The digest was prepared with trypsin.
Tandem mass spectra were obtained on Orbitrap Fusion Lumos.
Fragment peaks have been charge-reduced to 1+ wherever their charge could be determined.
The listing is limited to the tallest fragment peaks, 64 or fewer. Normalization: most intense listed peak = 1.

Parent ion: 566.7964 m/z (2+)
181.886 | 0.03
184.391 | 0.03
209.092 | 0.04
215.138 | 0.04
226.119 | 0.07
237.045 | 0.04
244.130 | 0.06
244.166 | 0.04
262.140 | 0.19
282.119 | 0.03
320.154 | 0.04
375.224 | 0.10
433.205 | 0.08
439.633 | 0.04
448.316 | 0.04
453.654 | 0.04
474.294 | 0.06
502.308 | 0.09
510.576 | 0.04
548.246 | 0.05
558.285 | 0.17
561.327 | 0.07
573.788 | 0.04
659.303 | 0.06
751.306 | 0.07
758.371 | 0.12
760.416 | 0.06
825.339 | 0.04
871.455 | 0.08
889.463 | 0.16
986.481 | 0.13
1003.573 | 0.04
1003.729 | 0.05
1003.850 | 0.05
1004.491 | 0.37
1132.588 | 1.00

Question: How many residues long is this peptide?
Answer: 10 residues long.

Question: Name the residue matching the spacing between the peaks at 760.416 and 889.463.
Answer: Difference 129.047, in line with glutamate (E) (residue mass 129.043).

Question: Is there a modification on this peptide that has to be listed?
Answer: No, there is none to report.

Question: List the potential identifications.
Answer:
- KDEAQSVLDK (confidence 99%)

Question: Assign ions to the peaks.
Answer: prec at 1132.588; y(9) at 1004.491; y(2) at 262.140; prec-NH3^2 at 558.285; y(8) at 889.463; b(9) at 986.481; b(7) at 758.371; y(3) at 375.224; b(8) at 871.455; b(2)-H2O at 226.119; y(5) at 561.327; b(6) at 659.303; b(2) at 244.130; y(4) at 474.294; y(7) at 760.416

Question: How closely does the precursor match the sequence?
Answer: The calculated value is m/z 566.7959, and the resulting error is +1.0 ppm.

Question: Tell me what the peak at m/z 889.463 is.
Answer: You are looking at y(8) at m/z 889.463, which corresponds to the last 8 residues (EAQSVLDK), charge 1+.

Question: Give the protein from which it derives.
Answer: DNA repair protein RAD50 (RAD50, P12753), residues 927 to 936.